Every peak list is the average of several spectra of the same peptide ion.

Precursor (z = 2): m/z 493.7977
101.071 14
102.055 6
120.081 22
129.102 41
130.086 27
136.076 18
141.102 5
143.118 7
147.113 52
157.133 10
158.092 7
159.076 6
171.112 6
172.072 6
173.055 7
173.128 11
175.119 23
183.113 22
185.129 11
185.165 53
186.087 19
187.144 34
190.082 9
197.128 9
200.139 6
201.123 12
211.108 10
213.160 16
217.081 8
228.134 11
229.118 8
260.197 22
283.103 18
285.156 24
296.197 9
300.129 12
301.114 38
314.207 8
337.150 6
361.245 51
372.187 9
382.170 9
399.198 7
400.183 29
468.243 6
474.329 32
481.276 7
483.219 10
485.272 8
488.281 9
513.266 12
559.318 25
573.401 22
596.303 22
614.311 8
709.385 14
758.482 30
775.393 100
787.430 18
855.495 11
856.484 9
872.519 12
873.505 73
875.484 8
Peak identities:
- imm. Q, 101.071
- y1-H2O+, 129.102
- y1-NH3+, 130.086
- y1+, 147.113
- a2+, 201.123
- b2-H2O+, 211.108
- b2+, 229.118
- y2+, 260.197
- int GQV, 285.156
- int VIT-H2O, 296.197
- int N(deam)GQ, 301.114
- int VIT, 314.207
- y3+, 361.245
- int N(deam)GQV, 400.183
- y4+, 474.329
- a5+, 485.272
- b5+, 513.266
- y5+, 573.401
- b7-H2O+, 709.385
- y7+, 758.482
- y8-H2O+, 855.495
- y8-NH3+, 856.484
- y8+, 873.505
Rank 1: IN(deam)GQVITIK
P(correct): 0.85
Other candidates: INGQ(deam)VITIK 0.10
The fragments leave the site open.
Chemical formula: C44H79N11O14
Explained intensity: 47%
Source protein: Large ribosomal subunit protein uL6 (rplF, P0AG55)
Organism: Escherichia coli

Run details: Source species: Escherichia coli. Fragmentation method: HCD.